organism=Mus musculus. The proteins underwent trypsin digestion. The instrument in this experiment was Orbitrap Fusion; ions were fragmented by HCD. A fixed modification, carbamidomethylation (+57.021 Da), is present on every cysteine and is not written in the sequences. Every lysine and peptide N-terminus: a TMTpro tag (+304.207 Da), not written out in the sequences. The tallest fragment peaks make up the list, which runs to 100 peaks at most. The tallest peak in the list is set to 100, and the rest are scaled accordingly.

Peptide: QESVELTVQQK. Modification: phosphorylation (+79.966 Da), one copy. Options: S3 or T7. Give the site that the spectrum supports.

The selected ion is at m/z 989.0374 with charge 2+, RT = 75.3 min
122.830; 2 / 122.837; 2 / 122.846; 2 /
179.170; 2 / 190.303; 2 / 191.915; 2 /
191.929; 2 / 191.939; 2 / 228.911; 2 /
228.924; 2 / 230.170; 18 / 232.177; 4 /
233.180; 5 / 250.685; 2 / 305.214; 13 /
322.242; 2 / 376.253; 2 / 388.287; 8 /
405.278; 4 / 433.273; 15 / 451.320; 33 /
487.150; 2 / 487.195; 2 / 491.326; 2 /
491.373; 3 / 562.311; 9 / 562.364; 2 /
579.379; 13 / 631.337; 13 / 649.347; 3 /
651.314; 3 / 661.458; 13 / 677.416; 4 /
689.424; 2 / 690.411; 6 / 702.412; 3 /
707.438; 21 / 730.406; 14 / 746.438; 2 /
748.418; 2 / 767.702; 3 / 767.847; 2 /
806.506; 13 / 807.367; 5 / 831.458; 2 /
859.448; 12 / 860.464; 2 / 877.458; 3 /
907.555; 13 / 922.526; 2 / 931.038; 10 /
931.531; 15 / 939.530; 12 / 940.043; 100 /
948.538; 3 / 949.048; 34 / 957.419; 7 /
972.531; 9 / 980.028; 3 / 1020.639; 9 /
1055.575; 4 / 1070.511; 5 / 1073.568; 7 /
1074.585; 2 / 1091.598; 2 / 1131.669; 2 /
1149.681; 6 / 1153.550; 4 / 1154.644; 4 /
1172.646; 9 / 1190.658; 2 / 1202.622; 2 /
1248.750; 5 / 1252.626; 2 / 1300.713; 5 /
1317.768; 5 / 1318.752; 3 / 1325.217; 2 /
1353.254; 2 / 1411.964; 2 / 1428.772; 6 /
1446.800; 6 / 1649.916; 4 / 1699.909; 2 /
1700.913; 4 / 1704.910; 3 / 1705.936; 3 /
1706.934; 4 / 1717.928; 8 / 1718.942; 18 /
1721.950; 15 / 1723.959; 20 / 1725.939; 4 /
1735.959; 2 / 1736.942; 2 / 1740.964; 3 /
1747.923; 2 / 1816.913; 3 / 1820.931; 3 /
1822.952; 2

Fits S3, not T7: y5 at 907.555, b5 at 957.419 and y6 at 1020.639. The answer is S3, corresponding to QES[+79.9663]VELTVQQK.

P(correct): 99%
Assigned peaks: 305.21: whole tag, 405.28: a1, 433.27: b1, 451.32: y1, 562.31: b2, 579.38: y2, 631.34: b3-H3PO4, 689.42: y3-H2O, 690.41: y3-NH3, 707.44: y3, 730.41: b4-H3PO4, 806.51: y4, 859.45: b5-H3PO4, 907.56: y5, 940.04: p-H3PO4^2, 957.42: b5, 972.53: b6-H3PO4, 980.03: p-H2O^2, 1020.64: y6, 1070.51: b6, 1131.67: y7-H2O, 1149.68: y7, 1153.55: b7-H2O, 1172.65: b8-H3PO4, 1248.75: y8, 1252.63: b8-H2O, 1300.71: b9-H3PO4, 1317.77: y9-H3PO4, 1428.77: b10-H3PO4